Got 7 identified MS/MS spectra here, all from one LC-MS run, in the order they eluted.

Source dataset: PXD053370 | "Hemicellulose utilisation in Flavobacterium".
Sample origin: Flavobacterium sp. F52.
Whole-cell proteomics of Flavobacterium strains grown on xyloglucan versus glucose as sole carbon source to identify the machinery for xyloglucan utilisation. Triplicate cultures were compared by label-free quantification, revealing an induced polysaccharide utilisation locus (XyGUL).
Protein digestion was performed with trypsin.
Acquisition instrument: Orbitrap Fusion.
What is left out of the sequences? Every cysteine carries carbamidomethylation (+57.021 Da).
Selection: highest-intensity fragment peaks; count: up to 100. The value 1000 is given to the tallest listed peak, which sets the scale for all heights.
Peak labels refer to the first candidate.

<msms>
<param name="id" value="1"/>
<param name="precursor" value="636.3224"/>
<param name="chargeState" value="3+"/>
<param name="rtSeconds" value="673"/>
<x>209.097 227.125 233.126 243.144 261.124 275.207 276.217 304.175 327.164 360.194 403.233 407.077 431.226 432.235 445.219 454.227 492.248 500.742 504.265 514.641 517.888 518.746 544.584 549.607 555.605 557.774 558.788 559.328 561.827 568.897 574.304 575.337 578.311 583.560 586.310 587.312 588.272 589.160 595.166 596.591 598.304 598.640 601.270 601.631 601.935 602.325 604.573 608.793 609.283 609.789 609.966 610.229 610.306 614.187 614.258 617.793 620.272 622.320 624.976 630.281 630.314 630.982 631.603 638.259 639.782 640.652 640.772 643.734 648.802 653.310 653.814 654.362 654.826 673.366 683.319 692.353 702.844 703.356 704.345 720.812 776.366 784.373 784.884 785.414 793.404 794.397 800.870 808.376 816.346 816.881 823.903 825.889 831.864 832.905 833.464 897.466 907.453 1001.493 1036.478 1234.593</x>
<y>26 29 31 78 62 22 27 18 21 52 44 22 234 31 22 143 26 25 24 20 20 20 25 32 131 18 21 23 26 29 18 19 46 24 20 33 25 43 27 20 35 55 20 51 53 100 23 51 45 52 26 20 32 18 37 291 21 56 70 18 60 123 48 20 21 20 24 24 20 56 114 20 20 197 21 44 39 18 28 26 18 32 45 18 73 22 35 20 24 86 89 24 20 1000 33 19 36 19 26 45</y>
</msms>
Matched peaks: 275.207 = y2, 578.311 = y5, 692.353 = y6, 793.404 = y7, 907.453 = y8, 454.227 = y8^2+, 1036.478 = y9, 518.746 = y9^2+, 1234.593 = y11, 617.793 = y11^2+, 653.310 = y12^2+, 702.844 = y13^2+, 784.373 = y14^2+, 832.905 = y15^2+, 555.605 = y15^3+, 598.304 = y16^3+, 243.144 = b2, 602.325 = b5, 673.366 = b6, 557.774 = b10^2+, 816.881 = b15^2+, 776.366 = y7-NH3, 445.219 = y8-H2O^2+, 608.793 = y11-H2O^2+, 609.283 = y11-NH3^2+, 823.903 = y15-H2O^2+, 492.248 = b9-NH3^2+, 808.376 = b15-NH3^2+, 630.314 = precursor-H2O^3+, 233.126 = int(PY-CO), 261.124 = int(PY), 431.226 = int(PYVA), 598.640 = y16^3+ isotope, 609.789 = y11-NH3^2+ isotope
Peptide call: NKPYVAPTENTNSTDKK
Chance of being right: 99%
Also possible: n/a

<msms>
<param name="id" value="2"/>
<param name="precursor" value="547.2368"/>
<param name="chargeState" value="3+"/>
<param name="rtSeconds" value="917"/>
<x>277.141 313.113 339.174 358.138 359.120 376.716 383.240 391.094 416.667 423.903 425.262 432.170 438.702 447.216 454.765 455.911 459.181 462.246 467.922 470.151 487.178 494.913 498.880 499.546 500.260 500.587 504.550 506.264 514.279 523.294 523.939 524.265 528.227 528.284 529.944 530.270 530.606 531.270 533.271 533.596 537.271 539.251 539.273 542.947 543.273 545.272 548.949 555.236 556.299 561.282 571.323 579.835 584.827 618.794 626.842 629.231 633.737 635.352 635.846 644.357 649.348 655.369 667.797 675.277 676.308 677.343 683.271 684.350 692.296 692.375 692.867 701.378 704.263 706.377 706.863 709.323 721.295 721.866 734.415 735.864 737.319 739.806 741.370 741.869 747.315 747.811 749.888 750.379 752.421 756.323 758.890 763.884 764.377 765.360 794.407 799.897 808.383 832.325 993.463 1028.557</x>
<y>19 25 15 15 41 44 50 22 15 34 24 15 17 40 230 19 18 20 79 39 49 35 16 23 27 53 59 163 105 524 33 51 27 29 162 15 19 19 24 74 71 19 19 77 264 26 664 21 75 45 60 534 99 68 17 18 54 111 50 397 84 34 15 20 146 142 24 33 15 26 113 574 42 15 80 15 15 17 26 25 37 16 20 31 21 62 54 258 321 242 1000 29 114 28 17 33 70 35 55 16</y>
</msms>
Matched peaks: 383.240 = y3, 514.279 = y4, 677.343 = y5, 339.174 = y5^2+, 808.383 = y6, 993.463 = y8, 561.282 = y9^2+, 618.794 = y10^2+, 676.308 = y11^2+, 756.323 = y12^2+, 504.550 = y12^3+, 528.227 = y13^3+, 704.263 = b7, 832.325 = b8, 416.667 = b8^2+, 629.231 = b11^2+, 667.797 = y11-NH3^2+, 747.811 = y12-NH3^2+
Peptide call: GACDDKGQMYMHVK
Chance of being right: 90%
Also possible: n/a

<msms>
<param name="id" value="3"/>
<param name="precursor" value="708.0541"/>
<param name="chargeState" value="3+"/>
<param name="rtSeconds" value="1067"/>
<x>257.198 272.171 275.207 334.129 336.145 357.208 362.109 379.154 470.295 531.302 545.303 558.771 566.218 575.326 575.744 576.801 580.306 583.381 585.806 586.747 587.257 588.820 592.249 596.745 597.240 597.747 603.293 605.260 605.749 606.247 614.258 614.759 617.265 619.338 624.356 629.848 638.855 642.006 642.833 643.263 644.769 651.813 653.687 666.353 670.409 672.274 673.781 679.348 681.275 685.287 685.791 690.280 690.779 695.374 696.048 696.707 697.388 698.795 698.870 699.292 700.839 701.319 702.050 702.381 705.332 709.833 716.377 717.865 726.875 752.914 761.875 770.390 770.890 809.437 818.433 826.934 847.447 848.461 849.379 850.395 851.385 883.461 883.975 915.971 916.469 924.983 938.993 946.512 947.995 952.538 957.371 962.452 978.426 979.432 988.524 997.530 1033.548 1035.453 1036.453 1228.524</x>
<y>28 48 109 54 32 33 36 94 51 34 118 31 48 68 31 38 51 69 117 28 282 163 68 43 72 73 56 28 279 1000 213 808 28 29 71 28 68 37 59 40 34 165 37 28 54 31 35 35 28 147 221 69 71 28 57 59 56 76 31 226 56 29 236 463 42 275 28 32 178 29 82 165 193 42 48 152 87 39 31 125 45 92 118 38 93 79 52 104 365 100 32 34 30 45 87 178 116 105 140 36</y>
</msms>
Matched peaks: 275.207 = y2, 619.338 = y5, 847.447 = y7, 946.512 = y8, 1033.548 = y9, 585.806 = y10^2+, 642.833 = y11^2+, 726.875 = y13^2+, 770.390 = y14^2+, 826.934 = y15^2+, 883.461 = y16^2+, 947.995 = y17^2+, 997.530 = y18^2+, 357.208 = b3, 470.295 = b4, 583.381 = b5, 670.409 = b6, 952.538 = b9, 545.303 = b10^2+, 588.820 = b11^2+, 809.437 = b15^2+, 988.524 = b18^2+, 257.198 = y2-H2O, 576.801 = y10-H2O^2+, 717.865 = y13-H2O^2+, 761.875 = y14-NH3^2+, 938.993 = y17-H2O^2+, 580.306 = b11-NH3^2+, 629.848 = b12-NH3^2+, 915.971 = b17-NH3^2+, 702.050 = precursor-H2O^3+, 702.381 = precursor-NH3^3+, 770.890 = y14^2+ isotope
Peptide call: KVEILSPANHSVEVNTEKK
Chance of being right: 99%
Also possible: n/a

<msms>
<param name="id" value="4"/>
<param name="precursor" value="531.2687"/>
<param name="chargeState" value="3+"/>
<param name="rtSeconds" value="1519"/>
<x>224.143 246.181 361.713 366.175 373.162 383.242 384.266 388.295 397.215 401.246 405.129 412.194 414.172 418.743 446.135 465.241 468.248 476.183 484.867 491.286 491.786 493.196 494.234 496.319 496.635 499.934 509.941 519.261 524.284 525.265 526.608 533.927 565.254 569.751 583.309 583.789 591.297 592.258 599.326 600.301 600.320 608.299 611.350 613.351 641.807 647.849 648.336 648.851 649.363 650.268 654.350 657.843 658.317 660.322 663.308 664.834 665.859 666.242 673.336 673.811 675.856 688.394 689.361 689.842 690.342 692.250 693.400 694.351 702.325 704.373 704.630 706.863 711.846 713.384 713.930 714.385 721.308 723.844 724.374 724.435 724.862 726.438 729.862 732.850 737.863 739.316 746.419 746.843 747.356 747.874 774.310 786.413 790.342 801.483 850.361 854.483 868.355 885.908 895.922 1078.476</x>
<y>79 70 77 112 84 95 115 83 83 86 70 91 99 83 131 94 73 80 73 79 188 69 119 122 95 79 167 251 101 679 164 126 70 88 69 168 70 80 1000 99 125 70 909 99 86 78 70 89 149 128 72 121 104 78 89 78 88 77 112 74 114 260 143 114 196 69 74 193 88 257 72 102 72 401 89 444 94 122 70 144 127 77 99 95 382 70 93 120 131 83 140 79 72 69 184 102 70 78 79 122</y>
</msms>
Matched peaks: 388.295 = y3, 688.394 = y6, 801.483 = y7, 401.246 = y7^2+, 689.842 = y12^2+, 476.183 = b4, 692.250 = b6, 737.863 = y13-H2O^2+, 774.310 = b7-NH3, 509.941 = precursor-CH4SO^3+, 525.265 = precursor-H2O^3+
Peptide call: VNDM[Oxidation]TDVIDNALKK
Chance of being right: 90%
Also possible: n/a

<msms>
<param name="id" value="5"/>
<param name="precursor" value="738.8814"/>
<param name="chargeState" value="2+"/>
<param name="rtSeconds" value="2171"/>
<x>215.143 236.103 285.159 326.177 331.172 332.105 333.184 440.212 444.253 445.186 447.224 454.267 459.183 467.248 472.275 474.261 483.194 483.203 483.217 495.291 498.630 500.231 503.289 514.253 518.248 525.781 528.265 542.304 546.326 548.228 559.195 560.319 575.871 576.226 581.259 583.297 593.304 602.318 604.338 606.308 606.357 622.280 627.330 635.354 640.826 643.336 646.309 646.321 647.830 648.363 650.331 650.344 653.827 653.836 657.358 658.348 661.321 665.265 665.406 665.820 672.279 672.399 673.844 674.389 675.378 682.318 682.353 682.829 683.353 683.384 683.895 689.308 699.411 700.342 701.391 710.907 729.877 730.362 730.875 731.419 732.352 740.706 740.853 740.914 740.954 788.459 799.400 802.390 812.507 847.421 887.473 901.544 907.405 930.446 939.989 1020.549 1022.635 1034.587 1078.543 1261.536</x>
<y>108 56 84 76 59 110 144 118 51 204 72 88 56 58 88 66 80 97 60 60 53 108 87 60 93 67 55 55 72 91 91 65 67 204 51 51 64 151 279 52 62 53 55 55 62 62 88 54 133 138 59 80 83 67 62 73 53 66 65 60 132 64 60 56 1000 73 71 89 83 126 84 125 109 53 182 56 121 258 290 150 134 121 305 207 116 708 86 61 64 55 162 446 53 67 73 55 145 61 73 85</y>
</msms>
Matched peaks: 333.184 = y3, 503.289 = y5, 604.338 = y6, 675.378 = y7, 788.459 = y8, 901.544 = y9, 653.836 = y12^2+, 682.353 = y13^2+, 285.159 = b3, 445.186 = b4, 576.226 = b5, 689.308 = b6, 802.390 = b7, 657.358 = y7-H2O, 658.348 = y7-NH3, 559.195 = b5-NH3, 672.279 = b6-NH3, 548.228 = a5, 729.877 = precursor-H2O^2+, 730.362 = precursor-NH3^2+, 518.248 = int(CMLL)
Peptide call: LGNCMLLATAVSAR
Chance of being right: 99%
Also possible: n/a

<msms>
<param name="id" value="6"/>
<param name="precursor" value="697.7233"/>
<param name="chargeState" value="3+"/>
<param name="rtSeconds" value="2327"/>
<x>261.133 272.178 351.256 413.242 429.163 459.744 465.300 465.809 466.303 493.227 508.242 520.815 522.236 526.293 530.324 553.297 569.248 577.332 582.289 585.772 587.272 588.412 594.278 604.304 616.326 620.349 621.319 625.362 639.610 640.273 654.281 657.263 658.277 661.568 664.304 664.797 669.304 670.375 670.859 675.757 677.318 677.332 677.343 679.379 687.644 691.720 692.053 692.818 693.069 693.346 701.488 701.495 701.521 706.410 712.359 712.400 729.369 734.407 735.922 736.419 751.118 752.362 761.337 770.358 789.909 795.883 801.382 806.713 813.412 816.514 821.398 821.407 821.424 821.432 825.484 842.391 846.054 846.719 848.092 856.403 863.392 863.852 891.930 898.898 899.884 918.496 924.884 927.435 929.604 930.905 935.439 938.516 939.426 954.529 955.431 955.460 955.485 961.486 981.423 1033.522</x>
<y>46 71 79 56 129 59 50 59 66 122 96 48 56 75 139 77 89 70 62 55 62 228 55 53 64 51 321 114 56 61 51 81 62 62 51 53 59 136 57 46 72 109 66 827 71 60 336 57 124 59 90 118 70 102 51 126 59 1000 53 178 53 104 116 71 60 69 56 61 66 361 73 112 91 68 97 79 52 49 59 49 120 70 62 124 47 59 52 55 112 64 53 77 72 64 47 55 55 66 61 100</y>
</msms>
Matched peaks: 588.412 = y5, 701.495 = y6, 351.256 = y6^2+, 816.514 = y7, 929.604 = y8, 465.300 = y8^2+, 679.379 = y12^2+, 735.922 = y13^2+, 938.516 = y16^2+, 508.242 = b4, 621.319 = b5, 734.407 = b6, 918.496 = b8, 459.744 = b8^2+, 1033.522 = b9, 795.883 = b14^2+, 520.815 = y9-H2O^2+, 670.375 = y12-H2O^2+, 670.859 = y12-NH3^2+, 604.304 = b5-NH3, 706.410 = a6, 691.720 = precursor-H2O^3+, 692.053 = precursor-NH3^3+, 429.163 = int(PSDE), 493.227 = int(SEYI)
Peptide call: KSEYIIPSDELDLSLLKK
Chance of being right: 99%
Also possible: n/a

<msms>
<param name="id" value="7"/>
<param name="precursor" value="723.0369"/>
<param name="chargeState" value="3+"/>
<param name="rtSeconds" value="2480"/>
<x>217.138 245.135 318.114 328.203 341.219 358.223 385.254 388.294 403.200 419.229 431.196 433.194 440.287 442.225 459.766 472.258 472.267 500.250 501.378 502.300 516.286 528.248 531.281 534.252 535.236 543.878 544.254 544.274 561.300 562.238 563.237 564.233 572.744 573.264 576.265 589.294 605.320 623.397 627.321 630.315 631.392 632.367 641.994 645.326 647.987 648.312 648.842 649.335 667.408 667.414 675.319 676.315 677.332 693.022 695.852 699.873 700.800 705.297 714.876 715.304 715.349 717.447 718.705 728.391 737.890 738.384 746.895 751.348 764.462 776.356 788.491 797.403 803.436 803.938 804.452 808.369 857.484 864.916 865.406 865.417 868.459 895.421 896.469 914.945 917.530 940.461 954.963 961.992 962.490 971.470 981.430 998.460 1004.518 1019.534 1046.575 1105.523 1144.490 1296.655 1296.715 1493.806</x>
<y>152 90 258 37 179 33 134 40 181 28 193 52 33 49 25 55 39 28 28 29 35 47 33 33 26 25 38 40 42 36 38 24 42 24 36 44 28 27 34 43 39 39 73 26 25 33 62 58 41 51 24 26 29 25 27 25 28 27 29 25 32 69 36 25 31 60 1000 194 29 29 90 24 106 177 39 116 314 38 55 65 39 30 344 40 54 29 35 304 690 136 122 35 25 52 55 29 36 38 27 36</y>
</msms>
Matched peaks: 388.294 = y3, 501.378 = y4, 717.447 = y6, 788.491 = y7, 917.530 = y8, 1046.575 = y9, 605.320 = y10^2+, 1296.655 = y11, 648.842 = y11^2+, 746.895 = y13^2+, 803.436 = y14^2+, 896.469 = y16^2+, 961.992 = y17^2+, 245.135 = b2, 433.194 = b4, 562.238 = b5, 675.319 = b6, 737.890 = y13-H2O^2+, 738.384 = y13-NH3^2+, 940.461 = b9-H2O, 217.138 = a2, 318.114 = int(MGE), 431.196 = int(IMGE), 576.265 = int(PVSYE), 803.938 = y14^2+ isotope, 962.490 = y17^2+ isotope
Peptide call: MIMGEIPVSYEEASELLKK
Chance of being right: 99%
Also possible: n/a
Probably co-isolated: LLNVLNPFLYGSSSYHSEK [z=3] - 341.219 = b3, 440.287 = b4, 500.250 = y4, 667.414 = b6, 764.462 = b7, 981.430 = y9, 1144.490 = y10